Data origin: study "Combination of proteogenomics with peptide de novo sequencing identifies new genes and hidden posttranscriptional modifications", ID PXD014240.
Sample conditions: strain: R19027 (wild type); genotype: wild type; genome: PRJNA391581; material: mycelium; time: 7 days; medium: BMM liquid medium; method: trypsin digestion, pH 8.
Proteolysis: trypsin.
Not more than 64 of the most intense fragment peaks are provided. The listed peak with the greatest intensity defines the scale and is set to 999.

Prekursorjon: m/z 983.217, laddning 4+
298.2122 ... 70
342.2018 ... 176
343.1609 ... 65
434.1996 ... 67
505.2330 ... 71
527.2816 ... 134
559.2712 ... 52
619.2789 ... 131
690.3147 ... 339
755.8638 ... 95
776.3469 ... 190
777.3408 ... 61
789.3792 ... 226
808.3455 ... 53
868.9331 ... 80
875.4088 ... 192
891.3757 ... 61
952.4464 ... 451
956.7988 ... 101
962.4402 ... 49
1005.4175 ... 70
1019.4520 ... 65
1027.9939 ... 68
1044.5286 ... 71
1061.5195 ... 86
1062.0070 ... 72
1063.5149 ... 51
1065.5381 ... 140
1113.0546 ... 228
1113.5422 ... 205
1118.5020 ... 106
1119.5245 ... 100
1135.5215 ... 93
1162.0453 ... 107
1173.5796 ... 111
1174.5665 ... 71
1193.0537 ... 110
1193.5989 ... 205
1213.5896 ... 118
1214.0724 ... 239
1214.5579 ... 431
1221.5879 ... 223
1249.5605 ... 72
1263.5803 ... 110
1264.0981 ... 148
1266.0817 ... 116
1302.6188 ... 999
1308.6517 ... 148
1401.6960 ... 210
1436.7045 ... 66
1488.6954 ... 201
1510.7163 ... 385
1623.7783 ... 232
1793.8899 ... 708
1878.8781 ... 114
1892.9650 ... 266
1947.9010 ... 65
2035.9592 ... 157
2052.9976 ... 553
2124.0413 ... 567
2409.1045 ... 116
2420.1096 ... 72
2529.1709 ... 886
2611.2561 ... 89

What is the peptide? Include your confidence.
* AILNDPKYEEEVSGC(+57.02)TAC(+57.02)VGLISDDKIYVANAGDSR	0.99

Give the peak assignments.
298.2122: b3, 343.1609: int(LND), 434.1996: y4, 505.2330: y5, 527.2816: b5, 619.2789: y6, 690.3147: y7, 755.8638: y14++, 776.3469: int(PKYEEE), 789.3792: y8, 868.9331: y16++, 952.4464: y9, 1019.4520: b18++, 1044.5286: b9, 1065.5381: y10, 1113.0546: y21++, 1173.5796: b10, 1193.0537: y22++, 1221.5879: y23++, 1302.6188: b11, 1308.6517: y12, 1401.6960: b12, 1488.6954: b13, 1510.7163: y14, 1623.7783: y15, 1793.8899: y17, 1892.9650: y18, 2035.9592: y19-NH3, 2052.9976: y19, 2124.0413: y20, 2420.1096: b22, 2529.1709: y24, 2611.2561: y25-NH3

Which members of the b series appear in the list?
b3, b5, b9, b10, b11, b12, b13, b18 and b22.

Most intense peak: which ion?
That peak, m/z 1302.6188, is b11: the first 11 residues (AILNDPKYEEE), charge 1+.

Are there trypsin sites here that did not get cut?
The enzyme failed to cut after K7 and K26, giving a count of 2.

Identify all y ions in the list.
y4, y5, y6, y7, y8, y9, y10, y12, y14, y15, y16, y17, y18, y19, y20, y21, y22, y23 and y24.